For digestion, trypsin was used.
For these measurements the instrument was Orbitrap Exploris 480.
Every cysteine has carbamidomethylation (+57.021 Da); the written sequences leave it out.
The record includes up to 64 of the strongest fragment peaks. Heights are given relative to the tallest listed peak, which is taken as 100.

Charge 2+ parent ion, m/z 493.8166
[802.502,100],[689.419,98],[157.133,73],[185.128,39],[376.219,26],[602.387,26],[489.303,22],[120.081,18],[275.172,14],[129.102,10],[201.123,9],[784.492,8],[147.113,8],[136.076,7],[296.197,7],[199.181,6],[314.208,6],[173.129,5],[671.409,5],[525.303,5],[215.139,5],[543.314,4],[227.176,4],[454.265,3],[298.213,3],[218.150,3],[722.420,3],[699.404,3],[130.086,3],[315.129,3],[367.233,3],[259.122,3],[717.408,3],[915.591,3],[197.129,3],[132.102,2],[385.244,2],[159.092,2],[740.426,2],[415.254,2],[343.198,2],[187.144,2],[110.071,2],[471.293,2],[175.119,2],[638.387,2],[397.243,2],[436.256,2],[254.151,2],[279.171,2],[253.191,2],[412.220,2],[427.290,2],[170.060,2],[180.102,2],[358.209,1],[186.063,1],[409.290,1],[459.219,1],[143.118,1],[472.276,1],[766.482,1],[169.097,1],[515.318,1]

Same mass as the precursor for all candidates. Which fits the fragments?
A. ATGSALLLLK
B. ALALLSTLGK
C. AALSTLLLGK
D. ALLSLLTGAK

Final answer: D, ALLSLLTGAK. Totals of matched b and y ions: 2 for A, 4 for B, 3 for C and 12 for D.

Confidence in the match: very high
Peak labels:
- y8, 802.502
- y7, 689.419
- a2, 157.133
- b2, 185.128
- y4, 376.219
- y6, 602.387
- y5, 489.303
- y3, 275.172
- y1-H2O, 129.102
- y2-NH3, 201.123
- y8-H2O, 784.492
- y1, 147.113
- int LLS-H2O, 296.197
- int LL-CO, 199.181
- int LLS, 314.208
- y7-H2O, 671.409
- int LT, 215.139
- int LL, 227.176
- b3, 298.213
- y2, 218.150
- y1-NH3, 130.086
- b4-H2O, 367.233
- y9, 915.591
- int LT-H2O, 197.129
- b4, 385.244
- int SLLT, 415.254
- int LTGA, 343.198
- int LT-CO, 187.144
- y5-H2O, 471.293
- int LLSL, 427.290
- y4-H2O, 358.209
- y5-NH3, 472.276